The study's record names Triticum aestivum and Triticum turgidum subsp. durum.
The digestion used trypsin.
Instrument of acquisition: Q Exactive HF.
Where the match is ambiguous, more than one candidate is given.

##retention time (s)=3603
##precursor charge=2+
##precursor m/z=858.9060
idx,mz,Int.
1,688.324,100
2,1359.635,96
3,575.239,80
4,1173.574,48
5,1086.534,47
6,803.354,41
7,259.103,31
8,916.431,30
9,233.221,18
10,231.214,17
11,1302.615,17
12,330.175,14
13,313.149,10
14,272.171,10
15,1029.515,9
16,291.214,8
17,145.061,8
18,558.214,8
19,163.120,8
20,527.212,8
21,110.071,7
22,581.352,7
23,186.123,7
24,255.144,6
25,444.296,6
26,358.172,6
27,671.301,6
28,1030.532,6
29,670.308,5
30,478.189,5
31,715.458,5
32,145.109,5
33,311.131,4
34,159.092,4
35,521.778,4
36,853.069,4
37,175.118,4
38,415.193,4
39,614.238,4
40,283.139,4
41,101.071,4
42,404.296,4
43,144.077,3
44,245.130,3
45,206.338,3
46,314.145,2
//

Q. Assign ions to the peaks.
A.
175.118 → y(1)
272.171 → y(2)
478.189 → y(4)
575.239 → y(5)
688.324 → y(6)
803.354 → y(7)
916.431 → y(8)
1029.515 → y(9)
1086.534 → y(10)
1173.574 → y(11)
1302.615 → y(12)
1359.635 → y(13)
145.061 → b(2)
259.103 → b(3)
358.172 → b(4)
415.193 → b(5)
255.144 → y(2)-NH3
558.214 → y(5)-NH3
671.301 → y(6)-NH3
527.212 → b(6)-NH3
614.238 → b(7)-NH3
330.175 → a(4)

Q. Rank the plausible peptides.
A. SGNVGESGLIDLPGC[Methylthio]PR
Probability: 0.99

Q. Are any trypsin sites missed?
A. No, none.